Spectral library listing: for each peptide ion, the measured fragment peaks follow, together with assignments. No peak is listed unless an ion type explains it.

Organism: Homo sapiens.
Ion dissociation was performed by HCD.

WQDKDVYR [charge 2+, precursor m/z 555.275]
136.076:3% [Imm-Y]
159.092:75% [Imm-W]
175.120:19% [y1]
287.151:3% [a2]
298.121:26% [b2-NH3]
315.147:16% [b2]
321.156:3% [y2-NH3]
338.185:14% [y2]
340.690:2% [y5++]
413.145:6% [b3-NH3]
430.169:2% [b3]
437.253:33% [y3]
453.232:17% [y7-H2O++]
453.725:26% [y7-NH3++]
462.236:9% [y7++]
546.762:54% [p-NH3++]
552.281:34% [y4]
656.274:2% [b5-NH3]
673.285:5% [b5]
680.376:27% [y5]
755.339:2% [b6-NH3]
772.369:2% [b6]
778.379:3% [y6-NH3]
795.403:100% [y6]
905.435:2% [y7-H2O]
906.446:14% [y7-NH3]
923.459:26% [y7]
Posterior probability: 0.99